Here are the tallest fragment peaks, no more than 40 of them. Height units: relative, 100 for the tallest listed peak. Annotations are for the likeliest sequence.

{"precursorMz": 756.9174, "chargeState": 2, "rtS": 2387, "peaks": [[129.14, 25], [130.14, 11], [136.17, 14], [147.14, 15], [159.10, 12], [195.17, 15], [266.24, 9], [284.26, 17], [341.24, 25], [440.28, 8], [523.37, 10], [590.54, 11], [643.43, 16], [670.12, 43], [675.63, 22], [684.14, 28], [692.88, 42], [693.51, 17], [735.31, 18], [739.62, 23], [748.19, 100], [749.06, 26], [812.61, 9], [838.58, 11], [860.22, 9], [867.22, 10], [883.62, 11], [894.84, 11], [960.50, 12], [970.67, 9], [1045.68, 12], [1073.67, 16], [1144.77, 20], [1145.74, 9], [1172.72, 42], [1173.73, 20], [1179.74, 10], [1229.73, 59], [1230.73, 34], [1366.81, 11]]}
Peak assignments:
129.14: y1-H2O+
147.14: y1+
266.24: y2-H2O+
284.26: y2+
341.24: y3+
440.28: y4+
590.54: y10++
675.63: y12++
684.14: b12++
748.19: precursor-H2O++
838.58: y7+
960.50: b8+
1045.68: a9+
1073.67: b9+
1172.72: b10+
1173.73: b10+ iso1
1179.74: y10+
1229.73: b11+
1230.73: b11+ iso1
1366.81: b12+
Sequences that fit:
  YGINNIRELVGHK (secure)
PTMs: none | Elemental formula: C67H109N21O19 | Precursor error: -0.4 ppm | Intensity explained: 59% | Cleavages seen: 8 of 12 | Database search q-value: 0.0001 | Protein's organism: Homo sapiens | Residues whose order the peaks leave open: G2-I3, N4-I6, R7-E8

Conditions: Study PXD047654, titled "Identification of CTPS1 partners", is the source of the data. The sample was sourced from Homo sapiens. Digestion of the proteins employed trypsin. Instrument: Orbitrap Fusion (fragmentation by HCD). The fragment scans are low resolution (about ±0.5 m/z).